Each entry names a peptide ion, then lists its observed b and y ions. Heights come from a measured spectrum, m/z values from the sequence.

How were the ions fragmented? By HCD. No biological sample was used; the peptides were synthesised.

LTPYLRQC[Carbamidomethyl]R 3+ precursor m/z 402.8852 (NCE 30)
-----
496.758: 1.00 (y7++)
175.119: 0.46 (y1+)
448.232: 0.28 (y6++)
215.139: 0.10 (b2+)
547.282: 0.09 (y8++)
366.700: 0.07 (y5++)
463.208: 0.06 (y3+)
-----

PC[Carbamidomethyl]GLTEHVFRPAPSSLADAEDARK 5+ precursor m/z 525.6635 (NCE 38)
-----
374.251: 1.00 (y3+)
489.278: 0.92 (y4+)
618.321: 0.56 (y5+)
804.385: 0.43 (y7+)
689.358: 0.40 (y6+)
818.899: 0.39 (b15++)
398.176: 0.33 (b7++)
546.268: 0.28 (b15+++)
875.422: 0.27 (y8+)
875.441: 0.27 (b16++)
345.182: 0.25 (y6++)
775.383: 0.24 (b14++)
683.340: 0.24 (b12++)
258.091: 0.23 (b2+)
517.258: 0.22 (b14+++)
315.112: 0.17 (b3+)
658.286: 0.17 (b6+)
428.196: 0.16 (b4+)
147.113: 0.13 (y1+)
402.696: 0.12 (y7++)
455.896: 0.11 (b12+++)
187.629: 0.09 (y3++)
245.143: 0.08 (y4++)
795.345: 0.08 (b7+)
303.214: 0.07 (y2+)
599.295: 0.07 (b10++)
309.664: 0.06 (y5++)
447.711: 0.06 (b8++)
529.244: 0.06 (b5+)
656.341: 0.06 (y18+++)
488.247: 0.05 (b13+++)
438.215: 0.05 (y8++)
894.414: 0.04 (b8+)
968.473: 0.04 (b18++)
988.506: 0.03 (y9+)
647.822: 0.03 (b11++)
399.866: 0.03 (b10+++)
1197.583: 0.02 (b10+)
583.963: 0.02 (b16+++)
699.355: 0.02 (y19+++)
494.757: 0.02 (y9++)
865.945: 0.02 (y16++)
1041.482: 0.02 (b9+)
731.867: 0.02 (b13++)
388.195: 0.01 (y11+++)
-----

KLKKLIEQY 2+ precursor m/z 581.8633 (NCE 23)
-----
491.326: 1.00 (b8++)
853.587: 0.37 (b7+)
921.540: 0.26 (y7+)
1034.625: 0.26 (y8+)
182.081: 0.23 (y1+)
724.544: 0.20 (b6+)
310.140: 0.16 (y2+)
793.445: 0.11 (y6+)
611.460: 0.10 (b5+)
517.816: 0.09 (y8++)
242.186: 0.09 (b2+)
439.182: 0.08 (y3+)
370.281: 0.08 (b3+)
498.376: 0.07 (b4+)
981.646: 0.07 (b8+)
427.297: 0.05 (b7++)
665.350: 0.04 (y5+)
552.266: 0.03 (y4+)
-----

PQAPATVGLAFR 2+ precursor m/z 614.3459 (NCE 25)
-----
931.536: 1.00 (y9+)
297.156: 0.85 (b3+)
226.119: 0.75 (b2+)
1002.573: 0.61 (y10+)
501.790: 0.12 (y10++)
563.330: 0.10 (y5+)
466.272: 0.09 (y9++)
662.398: 0.05 (y6+)
763.446: 0.05 (y7+)
1130.632: 0.04 (y11+)
834.483: 0.04 (y8+)
565.819: 0.04 (y11++)
465.246: 0.03 (b5+)
393.224: 0.02 (y3+)
665.362: 0.02 (b7+)
322.187: 0.02 (y2+)
175.119: 0.02 (y1+)
835.467: 0.01 (b9+)
506.309: 0.01 (y4+)
394.208: 0.01 (b4+)
906.504: 0.01 (b10+)
566.293: 0.01 (b6+)
722.383: 0.01 (b8+)
1053.573: 0.01 (b11+)
-----

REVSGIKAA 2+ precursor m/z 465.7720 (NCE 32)
-----
642.357: 1.00 (b6+)
421.248: 0.44 (b8++)
770.452: 0.23 (b7+)
529.273: 0.22 (b5+)
161.092: 0.13 (y2+)
289.187: 0.12 (y3+)
472.251: 0.02 (b4+)
-----